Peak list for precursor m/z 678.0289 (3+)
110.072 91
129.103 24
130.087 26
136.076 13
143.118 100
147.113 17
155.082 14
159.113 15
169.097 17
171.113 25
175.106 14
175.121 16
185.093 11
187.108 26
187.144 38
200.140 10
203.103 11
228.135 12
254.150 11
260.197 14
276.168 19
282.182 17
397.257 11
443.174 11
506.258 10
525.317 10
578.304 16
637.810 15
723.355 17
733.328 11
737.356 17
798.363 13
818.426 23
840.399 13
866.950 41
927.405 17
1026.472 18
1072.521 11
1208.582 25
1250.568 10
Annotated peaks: 147.113 [y1]; 260.197 [y2]; 397.257 [y3]; 525.317 [y4]; 866.950 [y16²⁺]; 578.304 [y16³⁺]; 187.108 [b2]; 818.426 [b16²⁺]; 129.103 [y1-H2O]; 130.087 [y1-NH3]; 169.097 [b2-H2O]; 282.182 [b3-H2O]; 159.113 [a2]; 443.174 [int PGGC(+57.02)A]; 110.072 [Imm-H]
Rank 1: VSLPGGC(+57.02)AIGQRPVDQHIK, 90%
Modified residues: carbamidomethylation on C7
Precursor mass error: -1.7 ppm
Source protein: UDP-N-acetylglucosamine 1-carboxyvinyltransferase (murA, Q7WDY6)
Location: 111-129
Precursor neutral mass: 2031.065 Da

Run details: Organism of origin: Bordetella bronchiseptica. The study examines how Bordetella species cope with copper excess. Bacteria grown in Stainer-Scholte medium with or without 2 mM CuSO4 were analysed by shotgun proteomics of soluble and insoluble fractions to find copper-induced proteins. The sample: material: cells; medium: Stainer-Scholte medium. Proteolytic enzyme: trypsin. The mass spectrometer was Q Exactive.